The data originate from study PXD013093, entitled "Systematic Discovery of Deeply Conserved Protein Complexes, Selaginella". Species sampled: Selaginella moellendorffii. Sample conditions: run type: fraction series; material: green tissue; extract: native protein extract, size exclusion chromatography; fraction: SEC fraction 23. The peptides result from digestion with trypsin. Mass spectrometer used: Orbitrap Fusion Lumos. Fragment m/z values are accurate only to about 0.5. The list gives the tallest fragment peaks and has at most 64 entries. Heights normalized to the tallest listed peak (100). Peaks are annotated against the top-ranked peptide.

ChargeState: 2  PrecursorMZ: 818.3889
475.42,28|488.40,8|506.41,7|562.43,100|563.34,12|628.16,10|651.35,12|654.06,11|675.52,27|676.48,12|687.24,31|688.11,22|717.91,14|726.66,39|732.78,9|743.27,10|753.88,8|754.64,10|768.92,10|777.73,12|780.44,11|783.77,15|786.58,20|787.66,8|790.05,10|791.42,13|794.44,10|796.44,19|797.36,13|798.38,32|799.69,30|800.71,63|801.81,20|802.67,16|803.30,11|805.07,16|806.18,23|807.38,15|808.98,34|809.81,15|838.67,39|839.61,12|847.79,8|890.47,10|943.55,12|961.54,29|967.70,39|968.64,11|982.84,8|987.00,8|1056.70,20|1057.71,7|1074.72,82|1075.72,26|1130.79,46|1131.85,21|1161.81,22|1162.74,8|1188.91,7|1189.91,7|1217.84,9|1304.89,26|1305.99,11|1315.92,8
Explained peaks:
ion	m/z
y(4)	475.42
y(5) +S	562.43
y(6) +I	675.52
y(7) +Y	838.67
y(8) +E	967.70
y(9) +Y	1130.79
y(10) +S	1217.84
y(11) +S	1304.89
y(12)^2+ +M[Oxidation]	726.66
b(5)	506.41
b(7) +YE	798.38
b(8) +Y	961.54
b(9) +I	1074.72
b(10) +S	1161.81
b(5)-H2O	488.40
b(6)-H2O	651.35
b(7)-H2O	780.44
b(8)-H2O	943.55
b(9)-H2O	1056.70
b(12)-H2O	1315.92
prec-H2O^2+	808.98
y(5) iso1	563.34
y(6) iso1	676.48
y(7) iso1	839.61
y(8) iso1	968.64
b(9)-H2O iso1	1057.71
b(9) iso1	1075.72
y(9) iso1	1131.85
b(10) iso1	1162.74
y(11) iso1	1305.99
Sequence: AIM[Oxidation]SSYEYISTAQR
P(correct): 99%
Modifications: oxidation on M3; Elemental formula: C70H110N18O25S; Theoretical neutral mass: 1634.7610 Da; Cleavages seen: 9 of 13; Cleavage: one end was not made by the enzyme; Residues the ladder does not order: A1-I2, T11-R14